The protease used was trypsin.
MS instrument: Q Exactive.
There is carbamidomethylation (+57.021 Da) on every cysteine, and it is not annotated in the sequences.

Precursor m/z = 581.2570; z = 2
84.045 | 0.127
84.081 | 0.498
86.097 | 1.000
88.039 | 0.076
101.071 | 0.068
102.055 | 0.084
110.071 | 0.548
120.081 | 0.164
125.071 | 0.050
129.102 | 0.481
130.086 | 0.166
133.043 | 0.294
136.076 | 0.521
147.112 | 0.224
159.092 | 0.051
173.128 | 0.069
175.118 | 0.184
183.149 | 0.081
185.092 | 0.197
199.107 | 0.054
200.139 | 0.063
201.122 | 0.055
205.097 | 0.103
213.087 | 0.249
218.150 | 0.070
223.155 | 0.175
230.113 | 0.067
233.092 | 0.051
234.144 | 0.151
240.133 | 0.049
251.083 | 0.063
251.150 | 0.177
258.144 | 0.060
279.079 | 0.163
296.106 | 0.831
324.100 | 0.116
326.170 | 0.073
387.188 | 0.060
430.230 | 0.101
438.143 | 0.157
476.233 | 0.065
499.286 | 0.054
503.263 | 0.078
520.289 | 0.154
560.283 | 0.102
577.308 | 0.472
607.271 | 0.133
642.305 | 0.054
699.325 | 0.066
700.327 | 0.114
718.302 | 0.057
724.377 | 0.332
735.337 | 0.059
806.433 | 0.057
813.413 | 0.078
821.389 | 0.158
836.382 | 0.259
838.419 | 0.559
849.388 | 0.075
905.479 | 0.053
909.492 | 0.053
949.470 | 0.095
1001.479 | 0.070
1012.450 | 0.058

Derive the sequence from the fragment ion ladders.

Given a precursor m/z of 581.2570 and a charge of 2+, the neutral mass equals 1160.499 Da.

The y series is read from the C-terminus and starts from water plus a proton (19.018):
y1 175.118: +156.100 = R
y(n) 520.289: +345.171 = a gap that this step does not resolve
y(n) 577.308: +57.019 = G
y(n) 724.377: +147.069 = F
y(n) 838.419: +114.042 = N
y(n) 1001.479: +163.060 = Y
Last y ion to whole peptide (MH+): 160.03 = C(+57.02)

b ions, from the N-terminus, starting at a proton (1.007):
b2 324.100: +323.093 = a gap consistent with C(+57.02) + Y
b3 438.143: +114.043 = N

Result: CYNFG<345.171>R, incomplete where a mass is shown.

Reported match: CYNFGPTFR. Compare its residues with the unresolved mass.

PTF accounts for the 345.171 gap (calc. 345.169).
The whole peptide comes to 1160.507 Da, against 1160.499 measured.

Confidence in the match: 0.90
Fragment assignments: 296.106 -> a2, 838.419 -> y7, 136.076 -> Imm-Y, 577.308 -> y5, 724.377 -> y6, 133.043 -> a1, 175.118 -> y1, 120.081 -> Imm-F, 821.389 -> y7-17, 438.143 -> b3, 520.289 -> y4, 324.100 -> b2, 560.283 -> y5-17, 503.263 -> y4-17, 1001.479 -> y8